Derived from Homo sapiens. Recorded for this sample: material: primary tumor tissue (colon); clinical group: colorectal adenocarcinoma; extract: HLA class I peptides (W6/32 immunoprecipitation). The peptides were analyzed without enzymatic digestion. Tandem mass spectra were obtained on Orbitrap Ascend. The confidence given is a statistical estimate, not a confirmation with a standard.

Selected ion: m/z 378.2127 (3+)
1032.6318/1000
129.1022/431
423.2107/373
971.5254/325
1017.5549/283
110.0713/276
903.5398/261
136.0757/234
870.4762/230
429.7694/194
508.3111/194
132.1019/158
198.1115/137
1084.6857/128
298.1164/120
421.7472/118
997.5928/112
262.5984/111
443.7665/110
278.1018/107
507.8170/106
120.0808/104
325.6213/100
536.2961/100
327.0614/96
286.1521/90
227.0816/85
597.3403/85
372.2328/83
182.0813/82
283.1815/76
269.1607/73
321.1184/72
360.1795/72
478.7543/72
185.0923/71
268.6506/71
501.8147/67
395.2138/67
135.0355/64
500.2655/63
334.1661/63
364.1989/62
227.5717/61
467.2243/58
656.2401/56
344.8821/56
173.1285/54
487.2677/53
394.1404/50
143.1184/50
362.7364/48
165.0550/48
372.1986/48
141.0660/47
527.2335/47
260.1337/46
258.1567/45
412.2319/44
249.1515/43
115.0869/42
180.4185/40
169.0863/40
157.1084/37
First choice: REHLLTNHL
P(correct): 0.99
Mods: none
Error: +1.2 ppm
Matched intensity: 19%
Backbone bonds with an ion: 5 of 8
Taxon: Homo sapiens
Stretches of unproven order: R1-E2, L5-N7
Interpreted peaks: 110.0713 H immonium; 132.1019 y1+; 258.1567 a2+; 260.1337 b4-NH3++; 268.6506 b4++; 269.1607 y2+; 286.1521 b2+; 395.2138 a3+; 423.2107 b3+; 467.2243 y4-NH3+; 536.2961 b4+; 597.3403 y5+